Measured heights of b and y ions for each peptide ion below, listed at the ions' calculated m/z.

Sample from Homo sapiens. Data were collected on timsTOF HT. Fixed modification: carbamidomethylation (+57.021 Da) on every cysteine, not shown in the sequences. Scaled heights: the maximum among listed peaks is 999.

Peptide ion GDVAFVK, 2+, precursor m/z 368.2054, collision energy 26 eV
246.181:239 <y2>
272.124:59 <b3>
343.161:9 <b4>
393.250:386 <y3>
464.287:999 <y4>
490.230:25 <b5>
563.355:478 <y5>
589.298:14 <b6>
678.382:45 <y6>

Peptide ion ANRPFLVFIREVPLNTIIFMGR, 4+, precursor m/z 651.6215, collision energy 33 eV
342.188:243 <b3>
350.200:497 <b6++>
363.181:308 <y3>
399.735:832 <b7++>
510.249:578 <y4>
607.861:340 <b10++>
623.333:907 <y5>
672.383:400 <b11++>
695.382:178 <y12++>
699.394:167 <b6>
721.917:330 <b12++>
736.417:567 <y6>
798.462:189 <b7>
826.985:529 <b14++>
837.465:362 <y7>
884.007:999 <b15++>
934.531:956 <b16++>
951.508:497 <y8>
991.073:189 <b17++>
1009.585:248 <y17++>

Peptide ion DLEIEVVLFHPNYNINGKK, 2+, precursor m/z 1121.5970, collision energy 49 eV
358.161:815 <b3>
600.288:999 <b5>
673.399:423 <y6>
699.356:630 <b6>
911.508:358 <b8>
1047.558:532 <y9>
1058.577:586 <b9>
1184.617:402 <y10>
1331.686:337 <y11>
1444.770:358 <y12>

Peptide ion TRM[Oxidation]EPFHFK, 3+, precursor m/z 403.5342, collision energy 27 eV
258.156:505 <b2>
294.181:806 <y2>
405.191:580 <b3>
431.240:311 <y3>
534.234:698 <b4>
578.309:999 <y4>
631.287:548 <b5>
675.361:365 <y5>
778.355:365 <b6>

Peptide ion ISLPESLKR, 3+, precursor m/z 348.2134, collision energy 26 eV
365.216:503 <y6++>
416.298:474 <y3>
503.330:671 <y4>
632.373:999 <y5>
729.425:948 <y6>

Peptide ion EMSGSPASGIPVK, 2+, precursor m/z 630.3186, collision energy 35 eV
246.181:220 <y2>
261.090:215 <b2>
343.234:667 <y3>
348.122:186 <b3>
456.318:312 <y4>
492.176:120 <b5>
513.340:260 <y5>
589.229:177 <b6>
600.372:278 <y6>
660.266:109 <b7>
671.409:258 <y7>
768.461:659 <y8>
804.319:77 <b9>
855.493:395 <y9>
912.515:435 <y10>
999.547:999 <y11>
1113.525:112 <b12>
1130.587:109 <y12>

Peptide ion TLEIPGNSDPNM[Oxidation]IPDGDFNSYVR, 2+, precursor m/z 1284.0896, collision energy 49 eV
344.182:914 <b3>
457.266:999 <b4>
611.340:340 <b6>
725.383:521 <b7>
785.394:755 <y6>
812.415:638 <b8>
927.442:308 <b9>
957.442:468 <y8>
1138.537:351 <b11>
1169.522:893 <y10>
1285.573:351 <b12>
1398.657:446 <b13>
1429.642:372 <y12>
1610.737:372 <b15>

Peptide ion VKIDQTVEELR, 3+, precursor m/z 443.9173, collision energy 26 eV
228.171:649 <b2>
546.288:779 <y4>
615.838:999 <y10++>
645.357:753 <y5>
685.388:779 <b6>
746.404:428 <y6>

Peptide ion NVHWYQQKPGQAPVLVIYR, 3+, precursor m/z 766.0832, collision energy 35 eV
338.182:500 <y2>
351.178:927 <b3>
451.266:369 <y3>
537.257:319 <b4>
542.770:528 <b8++>
550.335:384 <y4>
606.859:999 <y11++>
663.419:268 <y5>
670.906:348 <y12++>
700.320:449 <b5>
719.355:253 <b12++>
734.935:253 <y13++>
762.487:500 <y6>
798.965:413 <y14++>
828.379:203 <b6>
859.540:319 <y7>
873.957:442 <b15++>
880.496:413 <y15++>
923.492:449 <b16++>
930.577:282 <y8>
956.437:290 <b7>
973.536:333 <y16++>
1042.065:224 <y17++>
1058.636:405 <y9>
1084.532:217 <b8>
1115.657:579 <y10>
1212.710:608 <y11>

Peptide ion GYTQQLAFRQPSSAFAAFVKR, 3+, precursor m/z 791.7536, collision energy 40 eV
322.140:463 <b3>
590.827:904 <y11++>
620.388:473 <y5>
689.349:999 <b12++>
691.341:484 <b6>
732.907:725 <y13++>
806.441:410 <y14++>
838.493:547 <y7>
841.960:505 <y15++>
898.502:810 <y16++>
909.531:526 <y8>
962.531:768 <y17++>
996.562:305 <y9>
1026.561:589 <y18++>
1065.548:547 <b9>
1077.084:547 <y19++>

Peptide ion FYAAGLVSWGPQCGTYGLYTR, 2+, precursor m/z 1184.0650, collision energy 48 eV
382.176:999 <b3>
439.230:935 <y3>
453.213:489 <b4>
623.319:723 <b6>
722.387:468 <b7>
809.419:659 <b8>
930.468:531 <y8>
1052.520:808 <b10>
1372.631:393 <y12>

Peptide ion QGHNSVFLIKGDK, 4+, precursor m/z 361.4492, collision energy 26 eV
262.140:299 <y2>
319.161:999 <y3>
323.146:428 <b3>
447.256:312 <y4>
560.340:691 <y5>
673.424:419 <y6>
820.493:138 <y7>

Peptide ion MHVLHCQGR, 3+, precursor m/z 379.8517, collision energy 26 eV
269.107:97 <b2>
329.148:186 <y5++>
360.199:180 <y3>
368.175:146 <b3>
385.690:330 <y6++>
435.224:233 <y7++>
481.259:253 <b4>
520.230:999 <y4>
657.289:123 <y5>
770.373:290 <y6>
869.441:180 <y7>